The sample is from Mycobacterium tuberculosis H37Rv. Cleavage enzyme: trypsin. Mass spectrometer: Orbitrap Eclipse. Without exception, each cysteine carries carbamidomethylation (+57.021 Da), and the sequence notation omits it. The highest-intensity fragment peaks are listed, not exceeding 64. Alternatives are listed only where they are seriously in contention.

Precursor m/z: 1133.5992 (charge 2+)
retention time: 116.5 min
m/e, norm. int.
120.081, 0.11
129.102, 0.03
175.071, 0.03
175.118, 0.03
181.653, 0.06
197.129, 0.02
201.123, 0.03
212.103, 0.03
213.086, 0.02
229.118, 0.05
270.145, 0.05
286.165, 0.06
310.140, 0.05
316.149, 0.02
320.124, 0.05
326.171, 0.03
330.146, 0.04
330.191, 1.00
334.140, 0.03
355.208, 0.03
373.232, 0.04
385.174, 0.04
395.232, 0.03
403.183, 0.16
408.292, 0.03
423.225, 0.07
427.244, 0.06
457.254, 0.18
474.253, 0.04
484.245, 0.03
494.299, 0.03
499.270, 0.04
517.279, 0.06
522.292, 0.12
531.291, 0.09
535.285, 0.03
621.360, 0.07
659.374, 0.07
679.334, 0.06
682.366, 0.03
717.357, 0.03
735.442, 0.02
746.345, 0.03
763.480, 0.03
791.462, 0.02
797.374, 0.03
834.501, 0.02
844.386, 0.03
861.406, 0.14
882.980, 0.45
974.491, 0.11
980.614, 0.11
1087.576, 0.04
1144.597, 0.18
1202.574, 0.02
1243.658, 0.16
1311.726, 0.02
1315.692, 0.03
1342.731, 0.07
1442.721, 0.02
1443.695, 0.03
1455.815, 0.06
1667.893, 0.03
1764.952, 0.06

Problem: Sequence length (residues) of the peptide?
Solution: Its length is 22 residues.

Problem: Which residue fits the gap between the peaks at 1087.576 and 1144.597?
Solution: Delta = 57.021; match: glycine (G) (residue mass 57.021).

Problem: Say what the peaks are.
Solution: 175.071: b2; 175.118: y1; 270.145: b3-H2O; 310.140: PPD internal; 316.149: SID internal; 326.171: PDL internal; 385.174: b4-H2O; 403.183: b4; 423.225: PPDL internal; 484.245: b5-H2O; 522.292: PPDLV internal; 531.291: y4; 621.360: PPDLVV internal; 717.357: y6; 844.386: y8-NH3; 861.406: y8; 882.980: y17^2; 974.491: y9; 1087.576: y10; 1144.597: y11; 1243.658: y12; 1342.731: y13; 1455.815: y14; 1667.893: y16; 1764.952: y17

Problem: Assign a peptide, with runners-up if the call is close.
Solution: SSIDVPPDLVVGLLGSADENLR (99%)

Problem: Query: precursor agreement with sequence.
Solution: -0.6 ppm, based on a calculated m/z of 1133.5999.

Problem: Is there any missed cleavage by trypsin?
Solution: There are none.